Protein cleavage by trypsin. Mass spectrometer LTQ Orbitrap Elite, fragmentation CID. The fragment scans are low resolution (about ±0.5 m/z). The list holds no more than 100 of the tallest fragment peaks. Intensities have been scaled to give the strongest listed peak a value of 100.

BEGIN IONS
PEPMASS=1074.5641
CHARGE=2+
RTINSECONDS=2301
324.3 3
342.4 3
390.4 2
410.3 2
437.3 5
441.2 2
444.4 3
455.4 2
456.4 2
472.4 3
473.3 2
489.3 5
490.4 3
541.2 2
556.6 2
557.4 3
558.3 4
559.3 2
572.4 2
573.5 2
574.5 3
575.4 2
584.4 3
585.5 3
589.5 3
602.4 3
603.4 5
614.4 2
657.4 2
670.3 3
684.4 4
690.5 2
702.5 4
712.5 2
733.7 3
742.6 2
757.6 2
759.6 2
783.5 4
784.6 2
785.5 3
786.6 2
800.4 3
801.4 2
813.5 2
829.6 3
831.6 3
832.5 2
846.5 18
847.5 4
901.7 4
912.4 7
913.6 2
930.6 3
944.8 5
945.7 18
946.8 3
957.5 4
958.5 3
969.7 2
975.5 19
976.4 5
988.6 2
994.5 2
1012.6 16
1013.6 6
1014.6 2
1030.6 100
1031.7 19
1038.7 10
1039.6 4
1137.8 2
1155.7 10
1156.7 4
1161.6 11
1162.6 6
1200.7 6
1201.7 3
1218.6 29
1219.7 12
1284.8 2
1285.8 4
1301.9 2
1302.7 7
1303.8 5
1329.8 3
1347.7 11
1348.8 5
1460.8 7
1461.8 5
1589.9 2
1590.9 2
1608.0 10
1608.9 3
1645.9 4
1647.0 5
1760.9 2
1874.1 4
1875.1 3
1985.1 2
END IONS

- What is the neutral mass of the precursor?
  The m/z less the proton mass (1.00728), all multiplied by 2, is 2147.114 Da.

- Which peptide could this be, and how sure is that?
  VVGATIFLEGSVESQQDLQK [99%]

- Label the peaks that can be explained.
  [(846.5, "y7"), (975.5, "y8"), (1161.6, "y10"), (1218.6, "y11"), (1347.7, "y12"), (1460.8, "y13"), (1608.0, "y14"), (930.6, "b9"), (1302.7, "b13"), (1645.9, "b16"), (1760.9, "b17"), (1874.1, "b18"), (614.4, "y5-17"), (957.5, "y8-18"), (1200.7, "y11-18"), (1589.9, "y14-18"), (410.3, "b5-18"), (783.5, "b8-18"), (969.7, "b10-18"), (1155.7, "b12-18"), (1284.8, "b13-18"), (784.6, "b8-18 13C"), (847.5, "y7 13C"), (976.4, "y8 13C"), (1156.7, "b12-18 13C"), (1162.6, "y10 13C"), (1201.7, "y11-18 13C"), (1219.7, "y11 13C"), (1303.8, "b13 13C"), (1348.8, "y12 13C"), (1461.8, "y13 13C"), (1590.9, "y14-18 13C"), (1608.9, "y14 13C")]

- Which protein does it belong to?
  Protein transporter, outer bacterial membrane secretin (Secretin) family (MXAN_3106, Q1D7R4, Myxococcus xanthus), residues 185 to 204.

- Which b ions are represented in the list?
  b9, b13, b16, b17 and b18.